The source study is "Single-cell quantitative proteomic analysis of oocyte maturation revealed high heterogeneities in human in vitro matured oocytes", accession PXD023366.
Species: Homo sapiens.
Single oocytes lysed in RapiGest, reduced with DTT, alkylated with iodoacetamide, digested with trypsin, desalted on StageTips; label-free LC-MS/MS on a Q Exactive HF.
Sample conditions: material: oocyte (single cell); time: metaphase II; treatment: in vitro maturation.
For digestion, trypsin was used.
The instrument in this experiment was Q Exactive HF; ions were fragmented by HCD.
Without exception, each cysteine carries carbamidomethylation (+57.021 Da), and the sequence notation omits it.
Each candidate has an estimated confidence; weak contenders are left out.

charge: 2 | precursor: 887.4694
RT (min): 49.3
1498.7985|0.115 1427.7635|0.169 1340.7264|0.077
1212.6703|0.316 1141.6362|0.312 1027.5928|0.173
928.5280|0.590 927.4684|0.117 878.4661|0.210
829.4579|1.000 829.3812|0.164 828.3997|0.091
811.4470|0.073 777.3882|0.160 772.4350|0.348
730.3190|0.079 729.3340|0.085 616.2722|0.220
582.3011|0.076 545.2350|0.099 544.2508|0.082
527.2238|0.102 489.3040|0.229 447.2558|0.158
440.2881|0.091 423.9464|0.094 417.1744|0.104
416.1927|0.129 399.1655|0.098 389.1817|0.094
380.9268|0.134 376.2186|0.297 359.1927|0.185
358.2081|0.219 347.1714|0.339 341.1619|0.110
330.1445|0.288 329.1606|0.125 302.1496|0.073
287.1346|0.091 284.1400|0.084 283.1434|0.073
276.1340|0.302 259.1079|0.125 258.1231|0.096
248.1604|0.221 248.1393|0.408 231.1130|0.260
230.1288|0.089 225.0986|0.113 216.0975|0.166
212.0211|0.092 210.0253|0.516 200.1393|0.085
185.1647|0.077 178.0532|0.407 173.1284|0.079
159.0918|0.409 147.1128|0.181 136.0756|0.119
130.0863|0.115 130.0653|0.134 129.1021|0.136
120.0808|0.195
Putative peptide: QFASQANVVGPWIQTK (near certain, 99%)
Modifications: none
Error: +1.8 ppm
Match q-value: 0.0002
Neutral mass: 1772.924 Da
Stretches of unproven order: Q1-F2, P11-W12
Identified fragments: 120.0808: imm. F, 129.1021: y1-H2O, 130.0863: y1-NH3, 147.1128: y1, 159.0918: imm. W, 216.0975: SQ internal, 248.1393: a2, 248.1604: y2, 258.1231: b2-H2O, 259.1079: b2-NH3, 276.1340: b2, 284.1400: PW internal, 287.1346: ASQ internal, 329.1606: b3-H2O, 330.1445: b3-NH3, 341.1619: GPW internal, 347.1714: b3, 358.2081: y3-H2O, 359.1927: y3-NH3, 376.2186: y3, 416.1927: b4-H2O, 417.1744: b4-NH3, 489.3040: y4, 544.2508: b5-H2O, 545.2350: b5-NH3, 616.2722: b6-NH3, 729.3340: b7-H2O, 730.3190: b7-NH3, 772.4350: y6, 811.4470: y7-H2O, 828.3997: b8-H2O, 829.3812: b8-NH3, 829.4579: y7, 878.4661: precursor-H2O++, 927.4684: b9-H2O, 928.5280: y8, 1027.5928: y9, 1141.6362: y10, 1212.6703: y11, 1340.7264: y12, 1427.7635: y13, 1498.7985: y14